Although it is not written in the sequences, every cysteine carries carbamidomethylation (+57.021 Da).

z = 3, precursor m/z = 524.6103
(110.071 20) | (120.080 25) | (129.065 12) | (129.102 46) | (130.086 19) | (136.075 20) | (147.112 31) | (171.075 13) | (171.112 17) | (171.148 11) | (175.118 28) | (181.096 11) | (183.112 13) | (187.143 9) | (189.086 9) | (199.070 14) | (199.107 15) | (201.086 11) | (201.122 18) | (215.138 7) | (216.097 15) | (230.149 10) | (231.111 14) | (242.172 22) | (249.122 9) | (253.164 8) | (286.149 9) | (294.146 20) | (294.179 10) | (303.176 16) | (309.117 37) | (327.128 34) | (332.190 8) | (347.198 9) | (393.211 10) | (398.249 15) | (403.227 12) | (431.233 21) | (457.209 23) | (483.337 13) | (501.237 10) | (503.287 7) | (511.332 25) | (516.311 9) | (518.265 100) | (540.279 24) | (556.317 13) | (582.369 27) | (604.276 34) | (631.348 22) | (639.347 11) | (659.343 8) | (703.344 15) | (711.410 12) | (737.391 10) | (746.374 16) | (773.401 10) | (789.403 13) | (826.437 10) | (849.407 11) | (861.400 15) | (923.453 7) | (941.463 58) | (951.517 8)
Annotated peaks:
175.118	y1
303.176	y2
431.233	y3
518.265	y4
631.348	y5
746.374	y6
861.400	y7
398.249	b3
511.332	b4
582.369	b5
711.410	b6
826.437	b7
941.463	b8
286.149	y2-NH3
501.237	y4-NH3
253.164	b2-NH3
923.453	b8-H2O
483.337	a4
Best hit: LRQIAEDDLSQQR
Confidence in the match: almost certain, 99%
Mods: none
Elemental formula: C64H110N22O24
Monoisotopic mass: 1570.8063 Da
Explained intensity: 36%
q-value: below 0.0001
Residues the ladder does not order: L1-Q3

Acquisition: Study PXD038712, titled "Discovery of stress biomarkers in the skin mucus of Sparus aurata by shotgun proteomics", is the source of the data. The analysed material came from Sparus aurata. Experimental condition: material: skin mucus; treatment: hypoxia. Enzyme used for proteolysis: trypsin. Tandem mass spectra were obtained on Q Exactive.